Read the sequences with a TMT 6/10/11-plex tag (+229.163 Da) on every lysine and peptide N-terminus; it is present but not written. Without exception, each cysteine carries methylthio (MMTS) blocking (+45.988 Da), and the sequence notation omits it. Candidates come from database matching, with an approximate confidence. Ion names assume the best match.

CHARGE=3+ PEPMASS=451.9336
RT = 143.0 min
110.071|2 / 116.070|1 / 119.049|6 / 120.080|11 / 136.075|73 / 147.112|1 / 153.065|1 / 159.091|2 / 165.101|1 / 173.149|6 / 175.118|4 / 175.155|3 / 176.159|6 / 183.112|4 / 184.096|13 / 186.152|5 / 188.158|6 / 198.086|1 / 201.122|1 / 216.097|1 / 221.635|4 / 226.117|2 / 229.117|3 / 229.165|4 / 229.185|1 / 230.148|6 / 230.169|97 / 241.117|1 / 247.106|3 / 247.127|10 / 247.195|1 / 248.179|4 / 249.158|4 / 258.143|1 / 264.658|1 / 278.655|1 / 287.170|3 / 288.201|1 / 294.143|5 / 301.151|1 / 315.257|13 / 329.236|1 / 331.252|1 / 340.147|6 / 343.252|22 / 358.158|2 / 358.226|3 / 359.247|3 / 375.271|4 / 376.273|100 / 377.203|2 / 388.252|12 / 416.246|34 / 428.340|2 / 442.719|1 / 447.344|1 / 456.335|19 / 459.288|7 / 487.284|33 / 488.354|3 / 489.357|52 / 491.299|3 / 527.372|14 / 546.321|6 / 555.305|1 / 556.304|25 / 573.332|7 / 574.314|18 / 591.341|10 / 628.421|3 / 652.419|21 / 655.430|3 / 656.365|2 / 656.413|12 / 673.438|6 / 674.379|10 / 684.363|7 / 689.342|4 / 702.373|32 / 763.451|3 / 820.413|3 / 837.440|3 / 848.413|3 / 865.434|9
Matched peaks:
imm(Y): 136.075
imm(W): 159.091
int SQ-H2O: 198.086
int SQ: 216.097
whole tag: 230.169
y(1)-NH3+: 359.247
y(1)+: 376.273
a(1)+: 388.252
b(1)+: 416.246
a(2)+: 459.288
b(2)+: 487.284
y(2)+: 489.357
a(3)+: 546.321
b(3)-H2O+: 556.304
b(3)+: 574.314
y(3)+: 652.419
a(4)+: 674.379
b(4)-H2O+: 684.363
b(4)+: 702.373
y(4)-NH3+: 763.451
a(5)+: 837.440
b(5)-NH3+: 848.413
b(5)+: 865.434
Match: WASQYLK (almost certain)
Modified residues: only the fixed ones | Matched intensity: 67% | Bond coverage: 6 of 6 | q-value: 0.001 | Measured neutral mass: 1352.779 Da

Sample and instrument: Organisms in this study: Mus musculus and Rattus norvegicus. The digesting enzyme was trypsin. MS used: Q Exactive HF.